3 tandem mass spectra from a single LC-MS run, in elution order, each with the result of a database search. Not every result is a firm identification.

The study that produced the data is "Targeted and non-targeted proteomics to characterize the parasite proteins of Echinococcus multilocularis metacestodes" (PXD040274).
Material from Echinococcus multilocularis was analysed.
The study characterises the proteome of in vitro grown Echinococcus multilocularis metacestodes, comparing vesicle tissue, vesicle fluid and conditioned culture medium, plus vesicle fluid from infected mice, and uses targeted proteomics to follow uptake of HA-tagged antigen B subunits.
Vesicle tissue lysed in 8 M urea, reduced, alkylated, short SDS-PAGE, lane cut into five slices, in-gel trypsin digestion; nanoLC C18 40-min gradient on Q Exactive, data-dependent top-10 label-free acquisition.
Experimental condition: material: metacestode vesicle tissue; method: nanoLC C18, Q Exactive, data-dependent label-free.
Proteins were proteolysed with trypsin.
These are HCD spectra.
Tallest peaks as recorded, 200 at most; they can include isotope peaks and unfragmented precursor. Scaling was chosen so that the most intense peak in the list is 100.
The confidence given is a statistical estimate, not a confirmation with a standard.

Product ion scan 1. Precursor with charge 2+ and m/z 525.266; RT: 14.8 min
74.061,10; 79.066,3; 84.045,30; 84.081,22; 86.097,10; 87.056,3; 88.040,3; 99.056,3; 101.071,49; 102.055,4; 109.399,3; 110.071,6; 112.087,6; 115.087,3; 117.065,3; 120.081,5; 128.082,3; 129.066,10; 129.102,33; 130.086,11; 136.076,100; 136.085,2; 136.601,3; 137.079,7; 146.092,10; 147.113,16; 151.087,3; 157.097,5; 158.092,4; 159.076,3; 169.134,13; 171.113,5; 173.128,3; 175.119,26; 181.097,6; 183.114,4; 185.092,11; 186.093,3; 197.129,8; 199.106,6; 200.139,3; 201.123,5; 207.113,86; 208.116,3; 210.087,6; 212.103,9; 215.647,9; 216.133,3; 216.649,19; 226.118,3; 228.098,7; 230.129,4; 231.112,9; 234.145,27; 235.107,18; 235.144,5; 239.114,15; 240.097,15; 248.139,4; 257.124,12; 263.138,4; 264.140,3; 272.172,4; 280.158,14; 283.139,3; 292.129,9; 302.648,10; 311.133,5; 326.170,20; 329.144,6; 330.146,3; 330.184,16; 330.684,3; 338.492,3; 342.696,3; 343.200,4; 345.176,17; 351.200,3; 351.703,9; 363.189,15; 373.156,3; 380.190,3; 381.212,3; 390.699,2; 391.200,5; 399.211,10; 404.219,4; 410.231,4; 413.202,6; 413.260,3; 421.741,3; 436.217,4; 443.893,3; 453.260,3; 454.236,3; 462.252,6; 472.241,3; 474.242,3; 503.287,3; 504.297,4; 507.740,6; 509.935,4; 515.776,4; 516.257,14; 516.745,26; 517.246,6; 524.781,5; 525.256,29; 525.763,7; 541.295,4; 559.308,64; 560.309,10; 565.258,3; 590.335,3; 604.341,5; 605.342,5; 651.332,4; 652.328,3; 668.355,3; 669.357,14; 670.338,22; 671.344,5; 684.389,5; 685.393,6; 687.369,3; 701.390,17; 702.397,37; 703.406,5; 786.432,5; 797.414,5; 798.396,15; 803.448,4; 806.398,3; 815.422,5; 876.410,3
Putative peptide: unknown

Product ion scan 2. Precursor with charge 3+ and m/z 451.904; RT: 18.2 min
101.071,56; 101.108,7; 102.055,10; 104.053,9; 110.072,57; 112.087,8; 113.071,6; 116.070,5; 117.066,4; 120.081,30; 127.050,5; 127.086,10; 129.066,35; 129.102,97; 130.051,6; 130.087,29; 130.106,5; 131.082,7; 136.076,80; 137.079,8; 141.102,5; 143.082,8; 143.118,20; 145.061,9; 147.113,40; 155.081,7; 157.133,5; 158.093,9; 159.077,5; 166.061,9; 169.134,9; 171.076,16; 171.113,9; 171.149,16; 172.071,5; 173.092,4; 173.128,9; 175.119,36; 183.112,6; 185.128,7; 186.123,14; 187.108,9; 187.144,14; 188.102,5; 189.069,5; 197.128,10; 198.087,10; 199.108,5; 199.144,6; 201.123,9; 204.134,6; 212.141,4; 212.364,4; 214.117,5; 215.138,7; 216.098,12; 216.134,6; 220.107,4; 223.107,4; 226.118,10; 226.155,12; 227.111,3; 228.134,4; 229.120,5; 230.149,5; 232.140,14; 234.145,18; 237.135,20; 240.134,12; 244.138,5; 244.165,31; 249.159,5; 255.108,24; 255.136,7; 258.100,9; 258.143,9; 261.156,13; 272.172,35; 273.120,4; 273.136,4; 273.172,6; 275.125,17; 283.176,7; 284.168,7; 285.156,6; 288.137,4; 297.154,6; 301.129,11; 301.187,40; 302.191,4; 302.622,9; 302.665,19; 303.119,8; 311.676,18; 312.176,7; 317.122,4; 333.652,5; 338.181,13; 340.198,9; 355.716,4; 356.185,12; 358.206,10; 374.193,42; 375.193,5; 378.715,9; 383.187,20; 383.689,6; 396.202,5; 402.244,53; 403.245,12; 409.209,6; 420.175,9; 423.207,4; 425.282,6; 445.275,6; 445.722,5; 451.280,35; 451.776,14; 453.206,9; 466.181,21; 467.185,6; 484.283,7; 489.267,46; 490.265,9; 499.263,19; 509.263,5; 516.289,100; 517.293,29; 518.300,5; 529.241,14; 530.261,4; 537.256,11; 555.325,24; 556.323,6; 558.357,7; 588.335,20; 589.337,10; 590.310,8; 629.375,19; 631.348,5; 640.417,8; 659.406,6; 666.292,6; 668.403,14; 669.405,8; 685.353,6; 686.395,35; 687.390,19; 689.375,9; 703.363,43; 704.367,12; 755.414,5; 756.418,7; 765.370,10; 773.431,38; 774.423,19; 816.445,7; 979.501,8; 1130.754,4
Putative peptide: not identified

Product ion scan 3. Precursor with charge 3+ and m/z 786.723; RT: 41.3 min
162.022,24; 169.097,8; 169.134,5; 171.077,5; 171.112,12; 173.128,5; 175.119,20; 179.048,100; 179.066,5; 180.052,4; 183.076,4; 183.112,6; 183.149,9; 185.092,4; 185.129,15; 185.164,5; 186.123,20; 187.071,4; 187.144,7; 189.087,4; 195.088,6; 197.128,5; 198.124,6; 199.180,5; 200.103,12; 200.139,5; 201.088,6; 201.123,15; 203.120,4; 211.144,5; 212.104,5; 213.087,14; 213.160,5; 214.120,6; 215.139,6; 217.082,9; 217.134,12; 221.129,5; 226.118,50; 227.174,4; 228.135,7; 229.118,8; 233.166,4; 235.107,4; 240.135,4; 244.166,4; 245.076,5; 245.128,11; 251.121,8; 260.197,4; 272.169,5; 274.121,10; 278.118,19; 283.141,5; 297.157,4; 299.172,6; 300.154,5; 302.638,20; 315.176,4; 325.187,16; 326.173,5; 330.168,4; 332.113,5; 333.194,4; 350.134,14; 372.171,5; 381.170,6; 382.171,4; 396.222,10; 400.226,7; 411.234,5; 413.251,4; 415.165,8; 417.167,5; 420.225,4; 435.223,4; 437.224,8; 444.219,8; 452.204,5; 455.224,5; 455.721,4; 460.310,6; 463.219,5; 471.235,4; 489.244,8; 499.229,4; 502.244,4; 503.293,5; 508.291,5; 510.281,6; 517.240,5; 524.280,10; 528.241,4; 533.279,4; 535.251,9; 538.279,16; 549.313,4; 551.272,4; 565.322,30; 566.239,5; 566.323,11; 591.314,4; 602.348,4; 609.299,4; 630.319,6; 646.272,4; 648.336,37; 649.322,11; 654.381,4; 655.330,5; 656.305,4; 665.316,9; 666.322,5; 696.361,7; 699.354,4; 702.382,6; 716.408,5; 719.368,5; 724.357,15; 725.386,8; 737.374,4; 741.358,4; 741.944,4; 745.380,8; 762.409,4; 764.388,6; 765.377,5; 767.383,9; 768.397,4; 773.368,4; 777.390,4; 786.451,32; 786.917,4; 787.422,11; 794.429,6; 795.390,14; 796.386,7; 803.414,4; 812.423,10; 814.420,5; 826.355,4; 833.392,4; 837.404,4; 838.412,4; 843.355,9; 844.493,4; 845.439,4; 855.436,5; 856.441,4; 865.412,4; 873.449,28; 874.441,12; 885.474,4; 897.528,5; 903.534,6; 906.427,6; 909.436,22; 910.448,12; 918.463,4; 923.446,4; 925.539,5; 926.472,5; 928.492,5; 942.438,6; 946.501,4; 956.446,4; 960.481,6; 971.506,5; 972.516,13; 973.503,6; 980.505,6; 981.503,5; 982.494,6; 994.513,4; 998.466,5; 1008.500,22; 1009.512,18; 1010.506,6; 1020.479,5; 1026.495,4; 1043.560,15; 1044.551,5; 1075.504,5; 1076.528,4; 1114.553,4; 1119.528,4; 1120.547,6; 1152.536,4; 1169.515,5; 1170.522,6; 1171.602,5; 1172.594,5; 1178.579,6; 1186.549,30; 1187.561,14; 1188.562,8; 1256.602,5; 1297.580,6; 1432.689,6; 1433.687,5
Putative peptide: none found